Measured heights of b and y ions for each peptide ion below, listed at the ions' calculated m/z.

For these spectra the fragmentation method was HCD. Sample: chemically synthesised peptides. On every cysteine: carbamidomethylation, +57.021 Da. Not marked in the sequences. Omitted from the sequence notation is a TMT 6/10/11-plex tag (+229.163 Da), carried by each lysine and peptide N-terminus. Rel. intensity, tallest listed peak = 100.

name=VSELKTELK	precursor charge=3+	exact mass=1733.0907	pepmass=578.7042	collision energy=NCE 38
m/z, RelativeIntensity [%], annotation
329.239, 51, b1+
376.276, 55, y1+
416.271, 14, b2+
489.360, 44, y2+
508.331, 32, b5++
538.858, 27, y5++
545.313, 36, b3+
558.855, 13, b6++
595.400, 57, y6++
618.402, 19, y3+
623.376, 60, b7++
658.397, 13, b4+
659.921, 16, y7++
679.918, 26, b8++
703.437, 100, y8++
719.450, 37, y4+
END

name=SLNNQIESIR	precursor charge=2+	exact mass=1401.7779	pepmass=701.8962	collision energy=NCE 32
m/z, RelativeIntensity [%], annotation
175.119, 100, y1+
288.203, 13, y2+
317.202, 57, b1+
375.235, 78, y3+
430.286, 32, b2+
487.257, 9, y8++
504.278, 14, y4+
544.329, 36, b3+
617.362, 12, y5+
658.372, 31, b4+
745.420, 12, y6+
786.431, 98, b5+
859.463, 22, y7+
899.515, 45, b6+
973.506, 42, y8+
1028.557, 66, b7+
1086.590, 37, y9+
1115.589, 37, b8+
1228.673, 30, b9+
END

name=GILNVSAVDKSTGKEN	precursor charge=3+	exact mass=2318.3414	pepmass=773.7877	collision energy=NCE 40
m/z, RelativeIntensity [%], annotation
133.061, 1, y1+
287.192, 90, b1+
400.276, 100, b2+
513.360, 50, b3+
611.364, 42, y7++
619.361, 6, y3+
627.403, 89, b4+
668.877, 6, y8++
676.383, 15, y4+
718.411, 4, y9++
726.471, 25, b5+
728.450, 8, b10++
753.930, 3, y10++
771.966, 3, b11++
777.430, 11, y5+
797.446, 5, y11++
813.503, 22, b6+
822.490, 1, b12++
846.980, 3, y12++
851.001, 3, b13++
864.462, 15, y6+
884.540, 15, b7+
904.002, 6, y13++
960.544, 4, y14++
983.609, 9, b8+
1017.086, 3, y15++
1098.636, 21, b9+
1221.720, 3, y7+
1336.747, 3, y8+
END

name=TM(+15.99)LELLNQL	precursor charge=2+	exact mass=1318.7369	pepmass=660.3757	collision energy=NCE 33
m/z, RelativeIntensity [%], annotation
132.102, 12, y1+
260.160, 9, y2+
331.218, 3, b1+
374.203, 8, y3+
478.253, 11, b2+
591.337, 17, b3+
720.380, 66, b4+
833.464, 100, b5+
946.548, 57, b6+
1060.591, 22, b7+
1188.650, 2, b8+
END